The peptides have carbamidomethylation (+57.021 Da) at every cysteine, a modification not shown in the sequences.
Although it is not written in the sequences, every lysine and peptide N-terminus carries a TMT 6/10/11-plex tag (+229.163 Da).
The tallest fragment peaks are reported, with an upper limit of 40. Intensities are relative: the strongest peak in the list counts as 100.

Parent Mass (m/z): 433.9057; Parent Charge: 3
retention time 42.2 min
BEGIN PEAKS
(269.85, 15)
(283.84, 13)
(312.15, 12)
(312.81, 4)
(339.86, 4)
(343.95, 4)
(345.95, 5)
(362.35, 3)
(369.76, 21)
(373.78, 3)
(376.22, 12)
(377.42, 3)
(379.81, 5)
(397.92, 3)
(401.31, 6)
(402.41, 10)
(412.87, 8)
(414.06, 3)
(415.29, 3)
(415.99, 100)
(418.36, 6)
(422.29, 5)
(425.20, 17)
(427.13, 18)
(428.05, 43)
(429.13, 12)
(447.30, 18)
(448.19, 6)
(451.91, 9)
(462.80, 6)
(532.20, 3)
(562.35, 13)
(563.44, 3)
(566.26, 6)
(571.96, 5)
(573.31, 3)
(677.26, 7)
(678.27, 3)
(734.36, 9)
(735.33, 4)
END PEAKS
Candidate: AQHGDN[Deamidated]AK - near certain
Modifications: deamidation on N6
Calculated mass: 1298.6985 Da
Mass error: -2.4 ppm
Bond coverage: 5 of 7
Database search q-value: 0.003
From protein: Xanthine dehydrogenase/oxidase (Xdh, P22985)
Protein positions: 1283-1290
Order not fixed by the main ion series: A1-H3
Interpreted peaks:
283.84: b3++
312.15: b4++
369.76: b5++
376.22: y1
401.31: a2
427.13: b6++ or y6-H2O++
428.05: precursor-H2O+++
447.30: y2
448.19: y2 isotope
462.80: b7++
562.35: y3
563.44: y3 isotope
566.26: b3
677.26: y4
678.27: y4 isotope
734.36: y5
735.33: y5 isotope

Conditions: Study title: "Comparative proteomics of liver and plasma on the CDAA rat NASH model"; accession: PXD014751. Organism: Rattus norvegicus. The sample: strain: Han Wistar (RjHan:WI); time: 12 weeks on diet; diet: CDAA and CSAA animals mixed in one TMT plex. Protein digestion was performed with trypsin. MS instrument: Orbitrap Fusion Lumos | fragmentation: CID. Expect fragment mass errors of up to 0.5 m/z.